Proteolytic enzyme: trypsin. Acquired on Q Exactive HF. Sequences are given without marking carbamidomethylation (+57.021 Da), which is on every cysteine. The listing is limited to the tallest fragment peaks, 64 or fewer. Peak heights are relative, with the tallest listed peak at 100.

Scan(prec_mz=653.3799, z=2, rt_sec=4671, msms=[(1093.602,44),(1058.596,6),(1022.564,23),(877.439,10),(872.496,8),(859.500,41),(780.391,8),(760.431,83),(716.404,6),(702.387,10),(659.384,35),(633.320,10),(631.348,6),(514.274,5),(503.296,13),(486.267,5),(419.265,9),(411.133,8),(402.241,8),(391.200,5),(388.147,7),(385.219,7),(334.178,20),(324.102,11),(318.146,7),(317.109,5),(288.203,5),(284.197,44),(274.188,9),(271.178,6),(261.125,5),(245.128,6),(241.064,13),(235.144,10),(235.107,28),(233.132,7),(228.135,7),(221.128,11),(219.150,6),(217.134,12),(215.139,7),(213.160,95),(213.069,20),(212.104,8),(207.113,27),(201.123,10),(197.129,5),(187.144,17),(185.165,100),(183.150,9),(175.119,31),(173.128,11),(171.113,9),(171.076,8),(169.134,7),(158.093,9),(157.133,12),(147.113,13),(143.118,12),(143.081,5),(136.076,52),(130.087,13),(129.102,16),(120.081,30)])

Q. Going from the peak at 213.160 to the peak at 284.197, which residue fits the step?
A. The observed gap, 71.037, agrees with the residue mass of alanine (A), 71.037.

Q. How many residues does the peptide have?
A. 12 amino acid residues.

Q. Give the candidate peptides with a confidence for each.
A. LVAYVTGVTNIR
Probability: 99%
Other possibilities: none

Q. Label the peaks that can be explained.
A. immonium Y 136.076 | int VA-28 143.118 | y1-17 158.093 | int VA 171.113 | int VT-28 173.128 | y1 175.119 | a2 185.165 | int VT 201.123 | int AY-28 207.113 | b2 213.160 | int NI 228.135 | int AY 235.107 | y2-17 271.178 | b3 284.197 | y2 288.203 | int VAY 334.178 | y3-17 385.219 | y4-17 486.267 | y4 503.296 | y6 659.384 | y7 760.431 | y8 859.500 | y9 1022.564 | y10 1093.602